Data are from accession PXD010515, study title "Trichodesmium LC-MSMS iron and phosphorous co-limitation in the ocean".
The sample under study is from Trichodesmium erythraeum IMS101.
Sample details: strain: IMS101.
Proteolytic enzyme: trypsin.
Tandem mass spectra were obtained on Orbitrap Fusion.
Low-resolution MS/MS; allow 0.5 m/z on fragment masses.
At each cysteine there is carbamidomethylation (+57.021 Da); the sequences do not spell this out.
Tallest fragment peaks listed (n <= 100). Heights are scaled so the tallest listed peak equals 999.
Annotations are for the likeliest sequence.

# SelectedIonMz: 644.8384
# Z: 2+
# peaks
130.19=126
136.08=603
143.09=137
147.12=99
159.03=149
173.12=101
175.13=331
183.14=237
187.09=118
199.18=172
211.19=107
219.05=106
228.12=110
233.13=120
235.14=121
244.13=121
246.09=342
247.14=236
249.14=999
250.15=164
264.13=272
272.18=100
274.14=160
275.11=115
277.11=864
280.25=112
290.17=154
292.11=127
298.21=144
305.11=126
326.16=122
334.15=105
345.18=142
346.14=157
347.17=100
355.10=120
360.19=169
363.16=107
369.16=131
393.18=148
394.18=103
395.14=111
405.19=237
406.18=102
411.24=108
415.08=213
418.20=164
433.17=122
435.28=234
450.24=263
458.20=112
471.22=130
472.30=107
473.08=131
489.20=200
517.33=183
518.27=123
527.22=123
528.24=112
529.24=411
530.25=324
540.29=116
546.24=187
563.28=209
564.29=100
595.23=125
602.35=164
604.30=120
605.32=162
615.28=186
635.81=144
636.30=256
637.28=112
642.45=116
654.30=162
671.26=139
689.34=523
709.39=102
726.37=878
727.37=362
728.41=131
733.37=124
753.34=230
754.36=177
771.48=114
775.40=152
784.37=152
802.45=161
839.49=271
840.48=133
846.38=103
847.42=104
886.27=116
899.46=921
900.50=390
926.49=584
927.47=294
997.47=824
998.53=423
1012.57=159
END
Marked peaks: 175.13 is y1+ +R | 435.28 is y3+ +IF | 726.37 is y5+ +YQ | 839.49 is y6+ +I | 926.49 is y7+ +S | 997.47 is y8+ +A | 292.11 is b2+ +QY | 363.16 is b3+ +A | 450.24 is b4+ +S | 418.20 is y3-NH3+ | 274.14 is b2-H2O+ | 345.18 is b3-H2O+ | 346.14 is b3-NH3+ | 433.17 is b4-NH3+ | 264.13 is a2+ | 546.24 is b5-NH3+ or y4-NH3+ | 563.28 is b5+ or y4+ | 709.39 is y5-NH3+ or b6-NH3+ | 635.81 is prec-H2O++ | 136.08 is imm(Y) | 727.37 is y5+ M+1 | 840.48 is y6+ M+1 | 927.47 is y7+ M+1 | 998.53 is y8+ M+1
First choice: QYASIYQIFR
Probability: 99%
Formula: C61H89N15O16; Monoisotopic mass: 1287.6612 Da; Error: +0.8 ppm; Explained intensity: 33%; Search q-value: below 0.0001; From protein: Peptidase M48, Ste24p (Tery_0762, Q117Y5); Residues: 61-70; Protein's organism: Trichodesmium erythraeum; Observed mass: 1287.662 Da